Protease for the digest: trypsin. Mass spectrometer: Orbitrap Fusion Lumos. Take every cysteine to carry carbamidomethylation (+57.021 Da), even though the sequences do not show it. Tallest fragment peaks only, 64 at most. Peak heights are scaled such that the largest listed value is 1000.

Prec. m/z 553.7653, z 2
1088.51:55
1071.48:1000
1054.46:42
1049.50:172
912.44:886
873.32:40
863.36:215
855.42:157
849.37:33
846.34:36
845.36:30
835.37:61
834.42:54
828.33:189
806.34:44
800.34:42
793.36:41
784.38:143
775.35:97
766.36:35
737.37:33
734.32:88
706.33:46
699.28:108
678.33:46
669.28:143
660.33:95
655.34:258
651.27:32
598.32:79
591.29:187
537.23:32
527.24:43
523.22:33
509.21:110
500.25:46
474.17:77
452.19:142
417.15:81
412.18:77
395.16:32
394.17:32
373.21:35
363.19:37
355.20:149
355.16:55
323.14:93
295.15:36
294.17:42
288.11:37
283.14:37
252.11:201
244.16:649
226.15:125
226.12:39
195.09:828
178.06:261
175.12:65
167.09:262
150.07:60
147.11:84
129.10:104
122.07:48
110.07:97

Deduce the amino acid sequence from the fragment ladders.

In neutral form, the 2+ precursor at m/z 553.7653 has a mass of 1105.516 Da.

y series (read from the C-terminus; start 19.018, water plus a proton):
y1 147.11: +128.09 = K
y2 244.16: +97.05 = P
y3 373.21: +129.05 = E
y5 598.32: +225.11 = perhaps P + Q (order unknown)
y6 655.34: +57.02 = G
y7 784.38: +129.04 = E
y8 855.42: +71.04 = A
y9 912.44: +57.02 = G
y10 1049.50: +137.06 = H
MH+ - last y ion: 57.02 = G

b series, N-terminal end first, starting from the mass of a proton (1.007):
b2 195.09: +194.08 = perhaps G + H (order unknown)
b3 252.11: +57.02 = G
b4 323.14: +71.03 = A
b5 452.19: +129.05 = E
b6 509.21: +57.02 = G
b8 734.32: +225.11 = perhaps P + Q (order unknown)
b9 863.36: +129.04 = E
Final b -> MH+ less water: 225.15 = perhaps K + P (order unknown)

Result: GHGAEG<225.11>EPK, incomplete where a mass is shown.

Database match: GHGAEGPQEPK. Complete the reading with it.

- PQ: calculated 225.111, observed 225.11
Its calculated mass is 1105.515 Da, and the precursor gives 1105.516.

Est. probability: 0.99
Marked peaks: H immonium 110.07, y1-H2O 129.10, y1 147.11, a2 167.09, b2 195.09, PQ internal 226.12, y2-H2O 226.15, y2 244.16, b3 252.11, GPQ internal 283.14, a4 295.15, b4 323.14, PQE internal 355.16, y3-H2O 355.20, y3 373.21, EGPQ internal 412.18, b5 452.19, b6 509.21, y5 598.32, y6 655.34, a8 706.33, b8 734.32, y7-H2O 766.36, y7 784.38, a9 835.37, b9-H2O 845.36, b9-NH3 846.34, y8 855.42, b9 863.36, y9 912.44, y10 1049.50